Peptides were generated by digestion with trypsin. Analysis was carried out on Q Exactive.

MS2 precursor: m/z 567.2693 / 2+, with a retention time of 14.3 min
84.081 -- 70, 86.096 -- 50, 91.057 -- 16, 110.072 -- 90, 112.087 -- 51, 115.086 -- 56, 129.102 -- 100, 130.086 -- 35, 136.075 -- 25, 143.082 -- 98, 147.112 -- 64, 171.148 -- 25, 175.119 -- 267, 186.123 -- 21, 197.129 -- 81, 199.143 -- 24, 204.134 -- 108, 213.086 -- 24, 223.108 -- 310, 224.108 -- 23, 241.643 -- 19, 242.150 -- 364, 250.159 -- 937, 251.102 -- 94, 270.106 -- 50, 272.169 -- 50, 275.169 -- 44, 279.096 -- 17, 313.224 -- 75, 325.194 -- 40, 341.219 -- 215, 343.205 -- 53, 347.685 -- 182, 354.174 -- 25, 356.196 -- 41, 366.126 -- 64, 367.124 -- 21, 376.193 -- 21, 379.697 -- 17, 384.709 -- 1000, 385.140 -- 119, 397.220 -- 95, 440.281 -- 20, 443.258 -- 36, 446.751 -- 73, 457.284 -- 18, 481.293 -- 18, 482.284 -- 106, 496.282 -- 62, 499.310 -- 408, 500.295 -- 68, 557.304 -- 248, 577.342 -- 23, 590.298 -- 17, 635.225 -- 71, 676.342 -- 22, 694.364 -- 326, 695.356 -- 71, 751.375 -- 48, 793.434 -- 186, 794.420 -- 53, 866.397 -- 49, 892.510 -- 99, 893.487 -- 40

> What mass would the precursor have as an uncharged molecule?
Multiplying (m/z − 1.00728) by 2 gives a neutral mass of 1132.524 Da.

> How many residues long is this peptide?
The peptide is 10 residues long.

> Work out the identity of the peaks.
mz,ion
175.119,y1 +R
499.310,y4 +PAR
356.196,y6++ +PD
384.709,y7++ +G
251.102,b2 +SY
366.126,b3 +D
635.225,b6 +GPD
482.284,y4-NH3
694.364,y6-NH3
347.685,y6-NH3++
751.375,y7-NH3
376.193,y7-NH3++
866.397,y8-NH3
223.108,a2
213.086,PD internal
270.106,DGP internal
279.096,YD internal
112.087,Imm-R-NH3
136.075,Imm-Y

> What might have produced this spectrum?
SYDGPDPARR
Confidence in the match: high, 98%
Likely also present: AAVVVHGGPAAGK (2+), giving b2 143.082, y1 147.112, y2 204.134, b3 242.150, y3 275.169, b4 341.219, y5 443.258, y7 557.304, b6 577.342, y9 793.434